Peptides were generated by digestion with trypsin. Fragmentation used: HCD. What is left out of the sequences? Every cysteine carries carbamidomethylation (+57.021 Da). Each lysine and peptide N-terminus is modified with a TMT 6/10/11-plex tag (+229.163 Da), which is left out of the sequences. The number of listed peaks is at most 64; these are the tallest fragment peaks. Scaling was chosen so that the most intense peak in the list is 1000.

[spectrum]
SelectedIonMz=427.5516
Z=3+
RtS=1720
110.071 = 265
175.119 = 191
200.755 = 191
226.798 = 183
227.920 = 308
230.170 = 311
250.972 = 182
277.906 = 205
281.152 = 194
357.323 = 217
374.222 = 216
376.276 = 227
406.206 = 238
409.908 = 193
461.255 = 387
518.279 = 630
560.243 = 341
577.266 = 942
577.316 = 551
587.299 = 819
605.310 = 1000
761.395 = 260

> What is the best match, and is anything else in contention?
SGSGSVGNGSSR - firm

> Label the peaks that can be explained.
175.119 is y1; 406.206 is y4; 577.266 is y6; 374.222 is b2; 461.255 is b3; 518.279 is b4; 605.310 is b5; 761.395 is b7; 560.243 is y6-NH3; 587.299 is b5-H2O; 577.316 is a5; 230.170 is whole tag

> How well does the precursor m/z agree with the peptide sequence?
Calculation gives m/z 427.5513, hence an error of +0.8 ppm.